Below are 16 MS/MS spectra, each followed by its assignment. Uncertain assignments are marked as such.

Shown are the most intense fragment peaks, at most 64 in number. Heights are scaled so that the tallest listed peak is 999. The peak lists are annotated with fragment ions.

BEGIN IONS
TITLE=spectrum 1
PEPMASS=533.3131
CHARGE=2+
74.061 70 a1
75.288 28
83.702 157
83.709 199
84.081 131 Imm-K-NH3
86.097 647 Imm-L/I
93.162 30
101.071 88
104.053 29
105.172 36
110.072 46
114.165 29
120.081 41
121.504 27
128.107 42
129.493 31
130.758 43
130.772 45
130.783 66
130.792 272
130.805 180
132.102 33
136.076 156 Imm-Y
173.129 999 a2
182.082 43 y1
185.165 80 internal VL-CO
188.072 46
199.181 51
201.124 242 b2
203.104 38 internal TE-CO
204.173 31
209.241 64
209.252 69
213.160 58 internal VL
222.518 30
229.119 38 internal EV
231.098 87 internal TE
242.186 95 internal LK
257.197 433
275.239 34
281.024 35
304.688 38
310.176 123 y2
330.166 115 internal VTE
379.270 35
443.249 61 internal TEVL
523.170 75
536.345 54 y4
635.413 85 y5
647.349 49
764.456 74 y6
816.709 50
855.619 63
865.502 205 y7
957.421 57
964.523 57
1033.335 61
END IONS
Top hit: TVTEVLLKY
Posterior probability: 0.99
Runners-up: none found

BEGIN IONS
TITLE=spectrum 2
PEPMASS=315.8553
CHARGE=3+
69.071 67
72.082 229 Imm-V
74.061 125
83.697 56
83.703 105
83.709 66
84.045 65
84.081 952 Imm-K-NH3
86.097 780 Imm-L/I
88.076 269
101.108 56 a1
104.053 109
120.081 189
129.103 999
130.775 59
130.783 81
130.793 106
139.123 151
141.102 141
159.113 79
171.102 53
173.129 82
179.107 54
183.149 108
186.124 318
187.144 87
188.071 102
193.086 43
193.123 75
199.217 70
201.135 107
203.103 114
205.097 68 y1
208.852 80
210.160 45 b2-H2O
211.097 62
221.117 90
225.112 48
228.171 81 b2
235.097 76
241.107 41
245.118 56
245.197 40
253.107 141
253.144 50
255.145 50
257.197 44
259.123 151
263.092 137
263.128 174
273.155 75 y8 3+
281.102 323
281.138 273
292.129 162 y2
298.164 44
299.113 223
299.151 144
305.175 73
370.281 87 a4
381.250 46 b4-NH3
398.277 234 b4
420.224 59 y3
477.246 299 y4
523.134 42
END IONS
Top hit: KVIGAGKSW
Posterior probability: 0.99
Runners-up: none found

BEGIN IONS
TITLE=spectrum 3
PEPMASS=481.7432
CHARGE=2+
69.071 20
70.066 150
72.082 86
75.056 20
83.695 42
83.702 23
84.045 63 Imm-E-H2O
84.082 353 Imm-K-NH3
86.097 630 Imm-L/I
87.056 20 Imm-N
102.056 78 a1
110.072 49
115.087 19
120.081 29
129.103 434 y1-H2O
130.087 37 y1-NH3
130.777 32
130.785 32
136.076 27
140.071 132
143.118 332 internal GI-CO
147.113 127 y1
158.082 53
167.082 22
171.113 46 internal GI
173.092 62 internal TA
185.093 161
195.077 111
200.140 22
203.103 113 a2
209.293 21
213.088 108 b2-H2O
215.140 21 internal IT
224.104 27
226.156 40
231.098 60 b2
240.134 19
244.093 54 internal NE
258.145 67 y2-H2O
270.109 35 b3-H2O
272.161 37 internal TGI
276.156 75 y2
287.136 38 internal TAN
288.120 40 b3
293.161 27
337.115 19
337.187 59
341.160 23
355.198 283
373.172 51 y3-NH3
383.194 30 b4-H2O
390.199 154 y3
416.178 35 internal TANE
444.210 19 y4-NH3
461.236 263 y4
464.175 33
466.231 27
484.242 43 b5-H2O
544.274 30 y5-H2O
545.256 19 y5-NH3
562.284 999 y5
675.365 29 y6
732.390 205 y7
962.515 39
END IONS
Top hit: ETGITANEK
Posterior probability: 0.99
Runners-up: none found

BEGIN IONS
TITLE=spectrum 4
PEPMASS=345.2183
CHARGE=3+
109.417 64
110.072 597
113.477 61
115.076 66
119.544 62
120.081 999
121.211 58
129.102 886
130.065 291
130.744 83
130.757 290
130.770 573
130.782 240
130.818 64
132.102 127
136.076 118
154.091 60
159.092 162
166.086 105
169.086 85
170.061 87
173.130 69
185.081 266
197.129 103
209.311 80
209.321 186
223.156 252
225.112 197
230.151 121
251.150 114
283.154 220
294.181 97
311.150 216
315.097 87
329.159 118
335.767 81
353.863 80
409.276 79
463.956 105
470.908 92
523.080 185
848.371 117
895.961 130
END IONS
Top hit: unknown

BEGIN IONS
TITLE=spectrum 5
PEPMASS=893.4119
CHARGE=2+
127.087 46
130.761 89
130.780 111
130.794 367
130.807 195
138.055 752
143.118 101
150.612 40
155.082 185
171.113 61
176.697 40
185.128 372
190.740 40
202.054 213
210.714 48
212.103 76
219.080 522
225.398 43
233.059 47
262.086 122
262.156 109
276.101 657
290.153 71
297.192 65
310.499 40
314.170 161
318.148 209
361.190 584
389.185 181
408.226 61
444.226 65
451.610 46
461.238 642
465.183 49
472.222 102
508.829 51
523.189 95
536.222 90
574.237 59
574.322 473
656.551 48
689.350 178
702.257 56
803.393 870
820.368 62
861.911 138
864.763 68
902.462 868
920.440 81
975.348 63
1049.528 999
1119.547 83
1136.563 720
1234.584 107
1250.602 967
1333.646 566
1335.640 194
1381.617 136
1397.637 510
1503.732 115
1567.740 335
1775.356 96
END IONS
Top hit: no reliable match

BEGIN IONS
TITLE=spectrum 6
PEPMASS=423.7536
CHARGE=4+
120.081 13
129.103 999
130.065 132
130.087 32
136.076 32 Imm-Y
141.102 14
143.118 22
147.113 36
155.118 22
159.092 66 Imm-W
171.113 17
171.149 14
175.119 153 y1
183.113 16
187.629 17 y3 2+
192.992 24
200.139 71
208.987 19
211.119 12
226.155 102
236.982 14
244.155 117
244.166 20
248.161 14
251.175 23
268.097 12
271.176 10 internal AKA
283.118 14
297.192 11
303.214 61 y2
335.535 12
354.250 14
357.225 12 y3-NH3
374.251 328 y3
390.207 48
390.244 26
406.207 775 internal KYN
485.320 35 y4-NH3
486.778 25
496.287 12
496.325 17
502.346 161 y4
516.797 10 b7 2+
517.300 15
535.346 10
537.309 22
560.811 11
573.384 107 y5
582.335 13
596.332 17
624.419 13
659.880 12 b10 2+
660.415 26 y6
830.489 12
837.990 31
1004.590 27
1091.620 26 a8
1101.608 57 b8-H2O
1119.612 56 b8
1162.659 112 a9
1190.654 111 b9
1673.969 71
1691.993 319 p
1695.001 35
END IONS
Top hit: RKRKYNWSAKAKR
Posterior probability: 0.98
Runners-up: none found

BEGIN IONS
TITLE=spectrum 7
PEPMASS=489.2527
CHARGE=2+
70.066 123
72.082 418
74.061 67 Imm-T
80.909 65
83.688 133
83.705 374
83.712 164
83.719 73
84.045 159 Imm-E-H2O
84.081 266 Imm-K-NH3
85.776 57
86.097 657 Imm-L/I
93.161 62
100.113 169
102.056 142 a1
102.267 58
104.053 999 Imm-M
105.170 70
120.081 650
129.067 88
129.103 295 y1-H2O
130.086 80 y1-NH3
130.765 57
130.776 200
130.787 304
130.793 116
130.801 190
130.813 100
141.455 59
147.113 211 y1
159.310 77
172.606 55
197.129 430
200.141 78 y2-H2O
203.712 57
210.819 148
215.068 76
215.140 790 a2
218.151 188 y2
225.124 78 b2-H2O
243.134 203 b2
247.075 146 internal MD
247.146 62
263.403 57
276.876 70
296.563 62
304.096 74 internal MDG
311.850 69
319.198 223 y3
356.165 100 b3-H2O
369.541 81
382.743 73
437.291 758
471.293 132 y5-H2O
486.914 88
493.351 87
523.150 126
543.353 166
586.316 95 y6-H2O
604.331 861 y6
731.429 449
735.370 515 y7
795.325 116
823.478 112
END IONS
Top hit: ELMDGLTAK
Posterior probability: 0.95
Runners-up: none found

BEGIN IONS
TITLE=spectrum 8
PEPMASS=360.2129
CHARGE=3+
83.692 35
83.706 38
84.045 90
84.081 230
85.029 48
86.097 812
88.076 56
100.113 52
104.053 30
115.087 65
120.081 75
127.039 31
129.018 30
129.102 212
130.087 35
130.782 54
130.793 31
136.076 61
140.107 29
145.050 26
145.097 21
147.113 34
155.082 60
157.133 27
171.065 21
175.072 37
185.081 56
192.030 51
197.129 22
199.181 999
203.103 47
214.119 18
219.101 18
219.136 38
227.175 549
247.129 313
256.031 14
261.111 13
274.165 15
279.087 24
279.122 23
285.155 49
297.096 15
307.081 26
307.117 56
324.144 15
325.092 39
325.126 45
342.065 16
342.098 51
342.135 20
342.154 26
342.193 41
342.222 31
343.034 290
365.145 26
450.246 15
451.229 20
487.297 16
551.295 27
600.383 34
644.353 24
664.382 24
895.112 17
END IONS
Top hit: unknown

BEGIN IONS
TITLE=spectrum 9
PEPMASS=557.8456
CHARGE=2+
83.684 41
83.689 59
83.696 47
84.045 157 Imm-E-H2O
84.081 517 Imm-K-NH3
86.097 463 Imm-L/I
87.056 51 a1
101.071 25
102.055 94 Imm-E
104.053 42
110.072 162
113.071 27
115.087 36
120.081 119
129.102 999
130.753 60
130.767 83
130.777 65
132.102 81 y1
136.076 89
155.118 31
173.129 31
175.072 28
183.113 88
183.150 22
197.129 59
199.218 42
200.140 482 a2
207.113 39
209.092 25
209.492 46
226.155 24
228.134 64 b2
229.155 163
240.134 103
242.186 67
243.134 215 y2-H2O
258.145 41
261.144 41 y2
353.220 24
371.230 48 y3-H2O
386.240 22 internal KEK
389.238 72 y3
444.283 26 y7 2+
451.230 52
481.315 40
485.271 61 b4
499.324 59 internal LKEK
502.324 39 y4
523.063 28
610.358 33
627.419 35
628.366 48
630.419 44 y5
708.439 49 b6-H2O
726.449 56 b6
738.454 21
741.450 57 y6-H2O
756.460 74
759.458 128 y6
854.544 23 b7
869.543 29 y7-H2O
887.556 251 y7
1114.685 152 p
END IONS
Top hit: NLKEKIKEL
Posterior probability: 0.99
Runners-up: none found

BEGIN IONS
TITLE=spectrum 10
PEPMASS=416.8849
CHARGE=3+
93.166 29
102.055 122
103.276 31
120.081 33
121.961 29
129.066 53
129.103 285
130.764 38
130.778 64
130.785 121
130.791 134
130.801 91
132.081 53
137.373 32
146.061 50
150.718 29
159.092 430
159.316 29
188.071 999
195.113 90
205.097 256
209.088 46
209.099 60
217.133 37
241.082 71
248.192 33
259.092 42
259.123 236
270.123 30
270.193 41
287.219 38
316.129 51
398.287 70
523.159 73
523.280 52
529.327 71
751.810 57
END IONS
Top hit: no peptide assigned

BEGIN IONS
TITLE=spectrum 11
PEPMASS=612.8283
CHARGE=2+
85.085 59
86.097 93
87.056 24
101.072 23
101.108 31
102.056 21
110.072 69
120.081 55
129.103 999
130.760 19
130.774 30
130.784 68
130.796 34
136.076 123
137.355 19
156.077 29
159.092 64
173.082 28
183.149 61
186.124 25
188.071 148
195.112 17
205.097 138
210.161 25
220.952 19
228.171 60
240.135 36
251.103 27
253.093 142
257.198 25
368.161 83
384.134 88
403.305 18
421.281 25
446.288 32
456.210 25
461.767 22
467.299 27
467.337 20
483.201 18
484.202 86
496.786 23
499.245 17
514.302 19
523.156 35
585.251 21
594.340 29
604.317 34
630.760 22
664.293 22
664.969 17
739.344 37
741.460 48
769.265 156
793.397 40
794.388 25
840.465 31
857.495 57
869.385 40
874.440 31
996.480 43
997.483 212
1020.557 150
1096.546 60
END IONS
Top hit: no confident match

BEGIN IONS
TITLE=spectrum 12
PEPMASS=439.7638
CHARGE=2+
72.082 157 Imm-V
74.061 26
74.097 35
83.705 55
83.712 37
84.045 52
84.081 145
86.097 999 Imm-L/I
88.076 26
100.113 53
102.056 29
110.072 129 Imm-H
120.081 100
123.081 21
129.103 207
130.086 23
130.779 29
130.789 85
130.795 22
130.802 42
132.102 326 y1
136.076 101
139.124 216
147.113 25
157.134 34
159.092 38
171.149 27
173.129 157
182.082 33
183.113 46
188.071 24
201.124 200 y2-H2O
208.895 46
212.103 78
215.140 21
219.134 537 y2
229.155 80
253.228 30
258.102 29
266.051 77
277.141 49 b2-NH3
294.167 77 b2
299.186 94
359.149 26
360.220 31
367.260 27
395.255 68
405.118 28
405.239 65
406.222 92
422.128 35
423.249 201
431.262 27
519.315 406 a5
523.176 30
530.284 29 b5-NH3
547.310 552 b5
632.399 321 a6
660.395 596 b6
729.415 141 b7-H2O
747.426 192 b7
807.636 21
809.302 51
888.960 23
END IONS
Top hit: HRGPVLSL
Posterior probability: 0.80
Runners-up: other 0.20

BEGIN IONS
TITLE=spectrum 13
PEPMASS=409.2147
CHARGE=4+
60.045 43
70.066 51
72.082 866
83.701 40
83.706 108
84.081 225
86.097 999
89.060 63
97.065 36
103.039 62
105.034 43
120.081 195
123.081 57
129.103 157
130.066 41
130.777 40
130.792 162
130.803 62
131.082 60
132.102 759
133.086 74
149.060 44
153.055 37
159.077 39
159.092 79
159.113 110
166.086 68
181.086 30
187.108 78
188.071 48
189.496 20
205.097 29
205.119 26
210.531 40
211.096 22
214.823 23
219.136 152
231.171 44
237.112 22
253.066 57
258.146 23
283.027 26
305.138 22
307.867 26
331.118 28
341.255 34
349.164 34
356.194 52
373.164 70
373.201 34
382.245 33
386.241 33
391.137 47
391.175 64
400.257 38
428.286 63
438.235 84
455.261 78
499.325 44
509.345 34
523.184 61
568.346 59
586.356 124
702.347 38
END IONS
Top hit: unassigned

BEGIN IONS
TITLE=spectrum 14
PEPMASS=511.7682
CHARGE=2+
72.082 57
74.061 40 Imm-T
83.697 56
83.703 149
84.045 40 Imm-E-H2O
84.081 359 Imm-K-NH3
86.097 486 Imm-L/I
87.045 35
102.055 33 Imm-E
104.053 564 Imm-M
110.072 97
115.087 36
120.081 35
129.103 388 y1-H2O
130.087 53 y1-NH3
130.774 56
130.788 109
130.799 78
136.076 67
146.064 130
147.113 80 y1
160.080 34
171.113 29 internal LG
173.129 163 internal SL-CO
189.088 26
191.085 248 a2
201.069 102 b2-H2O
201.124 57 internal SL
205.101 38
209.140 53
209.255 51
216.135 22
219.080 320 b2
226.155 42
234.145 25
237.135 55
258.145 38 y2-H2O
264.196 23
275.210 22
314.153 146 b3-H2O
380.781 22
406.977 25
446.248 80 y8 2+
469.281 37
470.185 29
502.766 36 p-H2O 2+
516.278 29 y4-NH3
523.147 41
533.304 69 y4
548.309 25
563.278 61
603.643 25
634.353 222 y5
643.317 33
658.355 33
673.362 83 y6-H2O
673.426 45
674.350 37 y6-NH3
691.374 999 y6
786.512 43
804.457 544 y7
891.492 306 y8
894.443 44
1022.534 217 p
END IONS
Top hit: MSLGTTREK
Posterior probability: 0.99
Runners-up: none found

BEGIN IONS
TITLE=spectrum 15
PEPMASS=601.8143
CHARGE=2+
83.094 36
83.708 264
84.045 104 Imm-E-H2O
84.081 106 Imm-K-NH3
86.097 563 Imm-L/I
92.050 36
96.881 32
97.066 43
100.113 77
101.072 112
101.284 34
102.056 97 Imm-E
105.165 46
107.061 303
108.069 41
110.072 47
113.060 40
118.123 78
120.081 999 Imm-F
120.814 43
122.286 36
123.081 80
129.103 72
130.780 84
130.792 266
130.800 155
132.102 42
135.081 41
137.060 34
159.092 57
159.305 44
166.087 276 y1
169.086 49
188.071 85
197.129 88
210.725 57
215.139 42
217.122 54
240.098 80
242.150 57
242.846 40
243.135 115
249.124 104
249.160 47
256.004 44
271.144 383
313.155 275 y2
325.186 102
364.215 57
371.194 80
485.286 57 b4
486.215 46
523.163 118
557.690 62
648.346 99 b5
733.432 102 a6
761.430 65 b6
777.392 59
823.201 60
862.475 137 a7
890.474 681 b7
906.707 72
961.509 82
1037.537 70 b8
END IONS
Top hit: RAKEYLEFF
Posterior probability: 0.85
Runners-up: other 0.15

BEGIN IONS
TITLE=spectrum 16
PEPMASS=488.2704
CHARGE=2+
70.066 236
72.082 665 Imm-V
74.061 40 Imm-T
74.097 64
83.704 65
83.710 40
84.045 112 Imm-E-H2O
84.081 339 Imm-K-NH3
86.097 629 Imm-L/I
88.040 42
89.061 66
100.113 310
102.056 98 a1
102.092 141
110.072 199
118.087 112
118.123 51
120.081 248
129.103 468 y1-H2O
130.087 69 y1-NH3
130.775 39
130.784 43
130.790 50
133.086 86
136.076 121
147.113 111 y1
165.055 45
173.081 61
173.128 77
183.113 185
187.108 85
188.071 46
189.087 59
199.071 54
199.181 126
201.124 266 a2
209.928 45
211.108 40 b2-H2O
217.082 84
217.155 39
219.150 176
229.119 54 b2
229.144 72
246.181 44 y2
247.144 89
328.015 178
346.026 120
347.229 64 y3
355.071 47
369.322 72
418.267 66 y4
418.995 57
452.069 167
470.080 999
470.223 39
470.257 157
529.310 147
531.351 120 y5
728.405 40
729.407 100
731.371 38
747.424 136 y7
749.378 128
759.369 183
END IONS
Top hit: EVSELATVK
Posterior probability: 0.98
Runners-up: none found

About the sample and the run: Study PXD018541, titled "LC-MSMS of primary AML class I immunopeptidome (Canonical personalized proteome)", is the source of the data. Sample: Homo sapiens. About 98 million thawed leukemic blasts were snap-frozen. MHC class I peptides were immunopurified and analysed by label-free LC-MS/MS on a Q Exactive HF, mostly in two technical replicates per sample. Keep in mind that nobody digested this sample with a protease before measuring it. The data come from Q Exactive HF.